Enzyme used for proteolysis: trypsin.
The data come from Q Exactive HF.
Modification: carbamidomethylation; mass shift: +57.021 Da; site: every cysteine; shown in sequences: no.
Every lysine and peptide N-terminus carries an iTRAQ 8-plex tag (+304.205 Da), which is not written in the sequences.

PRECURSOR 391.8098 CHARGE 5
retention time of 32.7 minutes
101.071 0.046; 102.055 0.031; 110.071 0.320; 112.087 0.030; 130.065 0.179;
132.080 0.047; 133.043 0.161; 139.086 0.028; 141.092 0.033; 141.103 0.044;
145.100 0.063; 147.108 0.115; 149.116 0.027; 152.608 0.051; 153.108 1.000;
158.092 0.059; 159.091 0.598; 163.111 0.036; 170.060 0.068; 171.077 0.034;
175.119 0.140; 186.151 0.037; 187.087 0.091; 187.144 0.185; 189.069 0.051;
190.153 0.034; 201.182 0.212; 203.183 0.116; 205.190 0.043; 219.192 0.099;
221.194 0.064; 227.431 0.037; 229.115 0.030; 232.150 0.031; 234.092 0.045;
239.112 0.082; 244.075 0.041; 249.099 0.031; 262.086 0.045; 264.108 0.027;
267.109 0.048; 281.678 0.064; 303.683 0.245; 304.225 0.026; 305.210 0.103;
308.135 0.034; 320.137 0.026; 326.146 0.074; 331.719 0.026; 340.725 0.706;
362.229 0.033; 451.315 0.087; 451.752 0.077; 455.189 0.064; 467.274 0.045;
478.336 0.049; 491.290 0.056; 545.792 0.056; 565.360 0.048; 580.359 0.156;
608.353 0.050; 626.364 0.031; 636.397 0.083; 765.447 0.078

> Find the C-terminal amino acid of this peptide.
Lysine (K).

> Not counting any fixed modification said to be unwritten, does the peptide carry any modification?
No, there is none to report.

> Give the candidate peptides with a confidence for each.
WCTISTHEANK
Estimated probability: 99%
Competing matches: none close

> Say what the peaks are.
  102.055 imm. E
  110.071 imm. H
  133.043 imm. C(cam)
  159.091 imm. W
  305.210 cleaved tag
  308.135 internal-STH-H2O
  326.146 internal-STH
  451.315 y1
  451.752 y5(2+)
  455.189 internal-STHE
  491.290 b1
  545.792 y7(2+)
  565.360 y2
  636.397 y3

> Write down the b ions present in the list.
b1.